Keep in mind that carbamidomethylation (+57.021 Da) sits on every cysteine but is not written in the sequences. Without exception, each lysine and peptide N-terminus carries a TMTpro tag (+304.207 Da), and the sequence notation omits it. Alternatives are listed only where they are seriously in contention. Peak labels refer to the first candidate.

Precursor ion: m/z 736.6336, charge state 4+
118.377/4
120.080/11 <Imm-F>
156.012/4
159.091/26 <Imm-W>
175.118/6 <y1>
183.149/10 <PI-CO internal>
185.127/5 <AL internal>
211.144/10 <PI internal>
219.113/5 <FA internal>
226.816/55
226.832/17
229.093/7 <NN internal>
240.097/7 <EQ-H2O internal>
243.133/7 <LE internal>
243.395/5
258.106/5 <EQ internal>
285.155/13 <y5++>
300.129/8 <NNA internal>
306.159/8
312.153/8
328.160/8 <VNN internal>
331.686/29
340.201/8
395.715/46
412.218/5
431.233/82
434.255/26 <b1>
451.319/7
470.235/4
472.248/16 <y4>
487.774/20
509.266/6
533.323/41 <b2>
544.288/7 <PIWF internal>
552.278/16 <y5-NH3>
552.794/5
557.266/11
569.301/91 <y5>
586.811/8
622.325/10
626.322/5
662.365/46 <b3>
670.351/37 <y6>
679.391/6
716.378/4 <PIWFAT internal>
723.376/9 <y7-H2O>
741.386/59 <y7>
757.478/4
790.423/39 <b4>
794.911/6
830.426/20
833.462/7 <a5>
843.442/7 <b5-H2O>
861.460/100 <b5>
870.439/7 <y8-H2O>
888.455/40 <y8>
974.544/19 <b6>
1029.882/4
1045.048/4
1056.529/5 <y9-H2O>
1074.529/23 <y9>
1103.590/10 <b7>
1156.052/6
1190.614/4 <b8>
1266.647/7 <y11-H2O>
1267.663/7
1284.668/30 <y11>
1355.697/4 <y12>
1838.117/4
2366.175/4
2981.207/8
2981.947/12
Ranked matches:
1) EVEQALESAVNNAPIWFATPPAER (high)
PTMs: only the fixed ones
Chemical formula: C126[13C]7H204N32[15N]2O41
Calculated mass: 2942.5099 Da
Precursor mass error: -1.6 ppm
Matched intensity: 64%
Backbone bonds with an ion: 17 of 23
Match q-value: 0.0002
Neutral mass: 2942.505 Da
Stretches of unproven order: A9-N12, P14-I15, P21-E23

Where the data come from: The digest was prepared with trypsin. Which instrument? Orbitrap Fusion Lumos.